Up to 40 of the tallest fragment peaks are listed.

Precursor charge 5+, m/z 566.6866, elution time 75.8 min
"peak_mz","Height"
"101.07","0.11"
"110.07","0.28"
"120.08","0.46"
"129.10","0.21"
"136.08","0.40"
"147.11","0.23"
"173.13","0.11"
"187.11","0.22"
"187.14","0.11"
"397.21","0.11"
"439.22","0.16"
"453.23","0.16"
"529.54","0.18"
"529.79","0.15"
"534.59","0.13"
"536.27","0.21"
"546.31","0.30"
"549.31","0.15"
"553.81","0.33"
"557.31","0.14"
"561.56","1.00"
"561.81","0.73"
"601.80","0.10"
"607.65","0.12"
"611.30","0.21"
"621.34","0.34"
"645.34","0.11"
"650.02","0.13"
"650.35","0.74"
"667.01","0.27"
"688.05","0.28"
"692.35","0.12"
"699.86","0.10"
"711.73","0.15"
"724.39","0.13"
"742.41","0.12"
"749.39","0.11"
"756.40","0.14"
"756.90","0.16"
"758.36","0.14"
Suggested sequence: PERFNNFSLNLNTNHGHILVDYSK
Chance of being right: 90%
Calculated monoisotopic mass: 2828.3994 Da; Precursor error: -1.0 ppm; Intensity explained: 26%; Termini: one end was not made by the enzyme
Assignments:
110.07: imm(H)
120.08: imm(F)
129.10: y1-H2O
136.08: imm(Y)
147.11: y1
397.21: y3
611.30: y5
692.35: y12^2
724.39: y6
749.39: y13^2
758.36: b6

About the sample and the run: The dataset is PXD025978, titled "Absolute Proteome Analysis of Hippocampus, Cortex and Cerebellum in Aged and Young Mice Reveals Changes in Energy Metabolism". The sample analysed here came from Mus musculus. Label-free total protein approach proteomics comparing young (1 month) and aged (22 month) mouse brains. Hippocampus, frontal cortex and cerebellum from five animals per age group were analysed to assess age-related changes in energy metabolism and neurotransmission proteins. The sample: strain: C57BL/10J; extract: SDS lysate, MED FASP LysC and trypsin digest. Protein digestion was performed with trypsin. The peptide ions were fragmented by HCD; the mass spectrometer was Q Exactive HF.